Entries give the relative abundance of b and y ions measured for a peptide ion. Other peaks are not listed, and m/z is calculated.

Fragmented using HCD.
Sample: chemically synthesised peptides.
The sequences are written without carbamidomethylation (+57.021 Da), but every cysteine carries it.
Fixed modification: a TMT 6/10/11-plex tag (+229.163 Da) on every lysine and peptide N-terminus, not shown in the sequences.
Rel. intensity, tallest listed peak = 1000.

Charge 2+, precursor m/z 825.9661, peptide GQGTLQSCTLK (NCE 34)
#1 287.1917|260 (b1)
#2 376.2757|1000 (y1)
#3 415.2502|440 (b2)
#4 472.2717|230 (b3)
#5 489.3598|300 (y2)
#6 573.3194|470 (b4)
#7 590.4075|250 (y3)
#8 686.4034|400 (b5)
#9 750.4381|280 (y4)
#10 814.4620|510 (b6)
#11 837.4702|660 (y5)
#12 901.4941|170 (b7)
#13 965.5287|340 (y6)
#14 1061.5247|80 (b8)
#15 1078.6128|140 (y7)
#16 1162.5724|160 (b9)
#17 1179.6605|70 (y8)
#18 1236.6819|210 (y9)
#19 1275.6565|190 (b10)

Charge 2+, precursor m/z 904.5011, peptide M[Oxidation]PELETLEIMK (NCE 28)
#1 376.2757|350 (y1)
#2 377.2056|1000 (b1)
#3 507.3162|260 (y2)
#4 603.3010|80 (b3)
#5 620.4003|260 (y3)
#6 716.3850|180 (b4)
#7 749.4429|170 (y4)
#8 845.4276|90 (b5)
#9 862.5269|90 (y5)
#10 946.4753|40 (b6)
#11 963.5746|180 (y6)
#12 1059.5593|40 (b7)
#13 1092.6172|110 (y7)
#14 1188.6019|60 (b8)
#15 1205.7013|90 (y8)
#16 1301.6860|40 (b9)
#17 1431.7966|390 (y10)

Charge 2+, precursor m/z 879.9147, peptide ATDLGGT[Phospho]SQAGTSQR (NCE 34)
#1 175.1190|250 (y1)
#2 301.2073|230 (b1)
#3 303.1775|50 (y2)
#4 390.2096|50 (y3)
#5 402.2550|130 (b2)
#6 491.2572|40 (y4)
#7 517.2819|1000 (b3)
#8 548.2787|100 (y5)
#9 619.3158|150 (y6)
#10 630.3660|160 (b4)
#11 687.3875|110 (b5)
#12 744.4089|120 (b6)
#13 747.3744|80 (y7)
#14 834.4064|520 (y8)
#15 1242.5474|110 (y12)

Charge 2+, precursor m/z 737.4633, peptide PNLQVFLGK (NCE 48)
#1 327.2230|50 (b1)
#2 376.2757|300 (y1)
#3 433.2972|580 (y2)
#4 441.2659|1000 (b2)
#5 546.3813|250 (y3)
#6 554.3500|540 (b3)
#7 682.4086|910 (b4)
#8 693.4497|240 (y4)
#9 781.4769|260 (b5)
#10 792.5181|90 (y5)
#11 920.5767|40 (y6)
#12 928.5453|100 (b6)
#13 1033.6608|20 (y7)

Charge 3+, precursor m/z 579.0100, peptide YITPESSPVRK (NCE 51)
#1 266.6920|20 (y2++)
#2 376.2757|480 (y1)
#3 393.2336|1000 (b1)
#4 451.7847|30 (y6++)
#5 506.3176|580 (b2)
#6 532.3768|20 (y2)
#7 564.8323|30 (y8++)
#8 607.3653|480 (b3)
#9 728.4980|40 (y4)
#10 815.5300|20 (y5)
#11 833.4606|50 (b5)
#12 902.5621|50 (y6)
#13 920.4927|40 (b6)
#14 1128.6575|90 (y8)

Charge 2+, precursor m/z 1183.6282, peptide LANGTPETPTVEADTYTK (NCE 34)
#1 343.2543|320 (b1)
#2 376.2757|310 (y1)
#3 414.2914|250 (b2)
#4 477.3234|270 (y2)
#5 528.3343|250 (b3)
#6 585.3558|270 (b4)
#7 640.3867|160 (y3)
#8 686.4034|1000 (b5)
#9 741.4344|560 (y4)
#10 840.9301|80 (y13++)
#11 856.4614|80 (y5)
#12 912.4988|270 (b7)
#13 927.4985|220 (y6)
#14 1013.5465|320 (b8)
#15 1056.5410|190 (y7)
#16 1155.6095|60 (y8)
#17 1211.6470|70 (b10)
#18 1256.6571|50 (y9)
#19 1310.7153|90 (b11)
#20 1353.7100|520 (y10)
#21 1439.7579|60 (b12)
#22 1454.7576|140 (y11)
#23 1625.8220|80 (b14)
#24 1680.8529|310 (y13)

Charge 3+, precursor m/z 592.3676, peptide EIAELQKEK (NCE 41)
#1 359.2128|1000 (b1)
#2 376.2757|530 (y1)
#3 431.7917|140 (y3++)
#4 472.2969|470 (b2)
#5 495.8210|170 (y4++)
#6 505.3183|390 (y2)
#7 543.3340|450 (b3)
#8 552.3631|360 (y5++)
#9 616.8843|170 (y6++)
#10 635.8922|130 (b7++)
#11 652.4030|460 (y7++)
#12 672.3766|750 (b4)
#13 700.4135|240 (b8++)
#14 708.9449|500 (y8++)
#15 785.4606|370 (b5)
#16 862.5762|140 (y3)
#17 913.5192|230 (b6)
#18 990.6348|120 (y4)
#19 1103.7189|100 (y5)
#20 1232.7615|30 (y6)
#21 1303.7986|40 (y7)

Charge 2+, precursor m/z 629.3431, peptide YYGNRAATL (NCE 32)
#1 132.1019|170 (y1)
#2 233.1496|750 (y2)
#3 393.2336|1000 (b1)
#4 442.2348|850 (b5++)
#5 477.7534|160 (b6++)
#6 513.2719|410 (b7++)
#7 556.2969|520 (b2)
#8 563.7958|680 (b8++)
#9 613.3184|220 (b3)
#10 702.3893|330 (y7)
#11 727.3613|190 (b4)

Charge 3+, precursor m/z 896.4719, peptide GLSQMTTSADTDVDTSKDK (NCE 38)
#1 287.1917|230 (b1)
#2 376.2757|920 (y1)
#3 400.2757|310 (b2)
#4 487.3078|240 (b3)
#5 491.3027|180 (y2)
#6 518.8238|1000 (y5++)
#7 576.3373|140 (y6++)
#8 615.3663|420 (b4)
#9 625.8715|550 (y7++)
#10 733.9088|300 (y9++)
#11 746.4068|300 (b5)
#12 826.9408|70 (y11++)
#13 847.4545|230 (b6)
#14 870.4568|80 (y12++)
#15 920.9807|100 (y13++)
#16 935.5926|100 (y4)
#17 948.5022|90 (b7)
#18 1036.6403|80 (y5)
#19 1037.0248|70 (y15++)
#20 1106.5713|80 (b9)
#21 1151.6672|90 (y6)
#22 1156.5701|110 (b18++)
#23 1221.5983|140 (b10)
#24 1437.6729|60 (b12)

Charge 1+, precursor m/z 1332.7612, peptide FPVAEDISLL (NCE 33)
#1 377.2386|830 (b1)
#2 474.2914|130 (b2)
#3 573.3598|320 (b3)
#4 644.3969|240 (b4)
#5 773.4395|210 (b5)
#6 888.4664|1000 (b6)
#7 956.5299|60 (y9)
#8 1001.5505|240 (b7)
#9 1088.5825|280 (b8)
#10 1201.6666|100 (b9)

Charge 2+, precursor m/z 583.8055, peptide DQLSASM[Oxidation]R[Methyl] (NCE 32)
#1 189.1346|1000 (y1)
#2 345.1971|860 (b1)
#3 423.2020|80 (y3)
#4 473.2557|420 (b2)
#5 581.2712|170 (y5)
#6 586.3398|490 (b3)
#7 673.3718|320 (b4)
#8 694.3552|150 (y6)
#9 744.4089|470 (b5)
#10 822.4138|310 (y7)
#11 831.4410|680 (b6)
#12 978.4764|340 (b7)

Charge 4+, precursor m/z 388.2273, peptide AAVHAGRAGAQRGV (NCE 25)
#1 301.2073|20 (b1)
#2 304.6895|160 (b4++)
#3 340.2081|20 (b5++)
#4 360.5321|430 (y11+++)
#5 372.2444|250 (b2)
#6 393.5549|10 (y12+++)
#7 436.2465|180 (y9++)
#8 459.2674|30 (y4)
#9 471.3128|480 (b3)
#10 471.7650|1000 (y10++)
#11 540.2945|190 (y11++)
#12 587.3260|10 (y6)
#13 658.3631|10 (y7)

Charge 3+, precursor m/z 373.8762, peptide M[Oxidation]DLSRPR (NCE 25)
#1 136.5895|10 (y2++)
#2 175.1190|50 (y1)
#3 258.1561|20 (y4++)
#4 272.1717|90 (y2)
#5 314.6981|1000 (y5++)
#6 372.2116|50 (y6++)
#7 377.2056|10 (b1)
#8 424.7285|20 (b5++)
#9 492.2325|230 (b2)
#10 515.3049|10 (y4)
#11 605.3166|10 (b3)

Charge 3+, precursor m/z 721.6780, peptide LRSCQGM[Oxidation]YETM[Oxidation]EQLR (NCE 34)
#1 250.1813|200 (b2++)
#2 288.2030|300 (y2)
#3 293.6974|300 (b3++)
#4 343.2543|100 (b1)
#5 373.7127|300 (b4++)
#6 416.2616|1000 (y3)
#7 437.7419|500 (b5++)
#8 466.2527|600 (b6++)
#9 539.7704|900 (b7++)
#10 545.3042|500 (y4)
#11 621.3021|500 (b8++)
#12 685.8234|1000 (b9++)
#13 692.3396|300 (y5)
#14 736.3472|500 (b10++)
#15 793.3873|600 (y6)
#16 809.8649|200 (b11++)
#17 922.4299|300 (y7)
#18 1085.4932|200 (y8)